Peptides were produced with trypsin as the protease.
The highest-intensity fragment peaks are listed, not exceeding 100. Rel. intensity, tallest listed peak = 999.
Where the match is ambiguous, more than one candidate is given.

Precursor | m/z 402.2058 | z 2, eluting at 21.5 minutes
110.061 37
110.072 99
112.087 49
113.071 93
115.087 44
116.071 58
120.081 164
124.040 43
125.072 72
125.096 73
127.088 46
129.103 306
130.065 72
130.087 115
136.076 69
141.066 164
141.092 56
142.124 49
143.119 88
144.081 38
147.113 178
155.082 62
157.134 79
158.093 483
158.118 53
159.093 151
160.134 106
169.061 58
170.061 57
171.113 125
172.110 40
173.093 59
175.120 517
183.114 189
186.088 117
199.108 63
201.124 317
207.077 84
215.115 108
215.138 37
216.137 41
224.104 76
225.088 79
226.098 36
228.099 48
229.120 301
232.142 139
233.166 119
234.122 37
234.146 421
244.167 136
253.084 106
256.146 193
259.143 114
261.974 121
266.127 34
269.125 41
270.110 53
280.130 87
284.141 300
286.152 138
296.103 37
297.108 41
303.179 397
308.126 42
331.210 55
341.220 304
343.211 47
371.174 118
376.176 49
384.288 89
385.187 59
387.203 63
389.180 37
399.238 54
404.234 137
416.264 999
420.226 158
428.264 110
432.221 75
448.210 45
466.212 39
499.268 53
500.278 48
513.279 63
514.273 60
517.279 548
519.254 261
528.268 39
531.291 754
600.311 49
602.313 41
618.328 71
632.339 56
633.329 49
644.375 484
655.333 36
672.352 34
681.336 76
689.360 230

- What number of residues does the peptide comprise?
  A total of 7 residues.

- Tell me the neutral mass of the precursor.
  M = (m/z − 1.00728) × 2 = 802.397 Da.

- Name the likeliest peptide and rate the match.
  NATPWSK
Conf.: 0.99

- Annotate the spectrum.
  147.11 = y1 | 234.15 = y2 | 420.23 = y3 | 517.28 = y4 | 259.14 = y4++ | 618.33 = y5 | 689.36 = y6 | 186.09 = b2 | 129.10 = y1-H2O | 130.09 = y1-NH3 | 216.14 = y2-H2O | 499.27 = y4-H2O | 600.31 = y5-H2O | 169.06 = b2-NH3 | 269.13 = b3-H2O | 270.11 = b3-NH3 | 158.09 = a2 | 371.17 = PWS internal | 385.19 = TPW internal | 159.09 = imm(W)

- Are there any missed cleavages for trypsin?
  It has none.